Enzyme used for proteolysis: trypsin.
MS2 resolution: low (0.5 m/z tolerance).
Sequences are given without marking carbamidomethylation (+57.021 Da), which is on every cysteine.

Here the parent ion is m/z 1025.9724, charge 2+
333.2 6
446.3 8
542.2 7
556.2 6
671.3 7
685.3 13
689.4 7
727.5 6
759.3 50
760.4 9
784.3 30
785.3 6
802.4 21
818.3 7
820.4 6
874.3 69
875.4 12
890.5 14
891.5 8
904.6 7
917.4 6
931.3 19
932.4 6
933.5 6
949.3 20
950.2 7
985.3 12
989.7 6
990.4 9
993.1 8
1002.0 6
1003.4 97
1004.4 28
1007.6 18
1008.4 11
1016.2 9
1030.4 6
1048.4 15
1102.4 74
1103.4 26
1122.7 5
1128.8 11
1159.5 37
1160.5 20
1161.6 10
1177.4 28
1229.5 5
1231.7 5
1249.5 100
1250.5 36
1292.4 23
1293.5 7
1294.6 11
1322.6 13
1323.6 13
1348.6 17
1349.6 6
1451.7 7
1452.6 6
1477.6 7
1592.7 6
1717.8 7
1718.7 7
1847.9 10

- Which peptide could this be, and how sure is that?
  ELSEDEVFVEDPSELEGK, 99%

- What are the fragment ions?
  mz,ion
333.2,y3
446.3,y4
759.3,y7
874.3,y8
1003.4,y9
1102.4,y10
1249.5,y11
1348.6,y12
1477.6,y13
1592.7,y14
802.4,b7
949.3,b8
1048.4,b9
1177.4,b10
1292.4,b11
1718.7,b15
985.3,y9-H2O
556.2,b5-H2O
685.3,b6-H2O
784.3,b7-H2O
931.3,b8-H2O
1030.4,b9-H2O
1159.5,b10-H2O
760.4,y7+i
785.3,b7-H2O+i
875.4,y8+i
932.4,b8-H2O+i
950.2,b8+i
1004.4,y9+i
1103.4,y10+i
1160.5,b10-H2O+i
1250.5,y11+i
1293.5,b11+i
1349.6,y12+i

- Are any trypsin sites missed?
  There are none.

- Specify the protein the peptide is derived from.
  Kinesin-like protein 6 (A0A8W8N6P7), residues 729 to 746; it is shared, with other genes numbering 1.

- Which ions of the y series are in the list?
  y3, y4, y7, y8, y9, y10, y11, y12, y13 and y14.